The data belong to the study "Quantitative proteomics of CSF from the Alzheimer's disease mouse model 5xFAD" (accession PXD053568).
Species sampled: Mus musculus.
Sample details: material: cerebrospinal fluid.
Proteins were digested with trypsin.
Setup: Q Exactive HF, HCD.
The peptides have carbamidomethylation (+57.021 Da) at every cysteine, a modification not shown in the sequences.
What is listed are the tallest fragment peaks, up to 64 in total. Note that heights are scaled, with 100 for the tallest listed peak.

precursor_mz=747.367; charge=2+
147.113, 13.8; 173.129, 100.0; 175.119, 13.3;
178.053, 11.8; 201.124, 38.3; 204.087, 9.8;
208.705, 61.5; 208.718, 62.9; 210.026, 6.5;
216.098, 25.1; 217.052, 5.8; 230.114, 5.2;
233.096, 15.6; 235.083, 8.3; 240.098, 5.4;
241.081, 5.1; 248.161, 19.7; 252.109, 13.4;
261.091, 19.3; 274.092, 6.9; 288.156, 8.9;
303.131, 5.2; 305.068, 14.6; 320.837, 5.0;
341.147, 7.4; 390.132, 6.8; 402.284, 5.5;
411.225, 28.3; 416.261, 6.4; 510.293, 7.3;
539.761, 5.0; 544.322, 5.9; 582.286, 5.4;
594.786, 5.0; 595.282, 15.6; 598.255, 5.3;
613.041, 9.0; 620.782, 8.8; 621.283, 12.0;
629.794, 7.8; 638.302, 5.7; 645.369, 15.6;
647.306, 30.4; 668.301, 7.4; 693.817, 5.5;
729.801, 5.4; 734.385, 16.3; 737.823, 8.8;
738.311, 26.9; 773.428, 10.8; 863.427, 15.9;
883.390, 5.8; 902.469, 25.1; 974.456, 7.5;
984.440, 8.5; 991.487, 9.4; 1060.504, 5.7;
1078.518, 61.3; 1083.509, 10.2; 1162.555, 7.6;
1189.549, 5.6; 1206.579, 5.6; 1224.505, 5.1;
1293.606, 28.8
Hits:
  SISQSQESHVYTK	0.99
Modified residues: none; Chemical formula: C63H100N18O24; Cleavages seen: 10 of 12; Protein match: Pregnancy zone protein (Pzp, Q61838); Location: 1147-1159; Organism: Mus musculus; Measured neutral mass: 1492.719 Da; Order not fixed by the main ion series: S1-I2, S8-H9
Fragment assignments: 147.11: y1 | 173.13: a2 | 201.12: b2 | 216.10: internal SQ | 248.16: y2 | 288.16: b3 | 303.13: internal SQS | 411.23: y3 | 510.29: y4 | 539.76: y9^2+ | 594.79: y10-18^2+ | 595.28: y10-17^2+ | 638.30: y11-18^2+ | 647.31: y11^2+ | 734.39: y6 | 863.43: y7 | 974.46: y8-17 | 984.44: b9 | 991.49: y8 | 1060.50: y9-18 | 1078.52: y9 | 1083.51: b10 | 1189.55: y10-17 | 1206.58: y10 | 1293.61: y11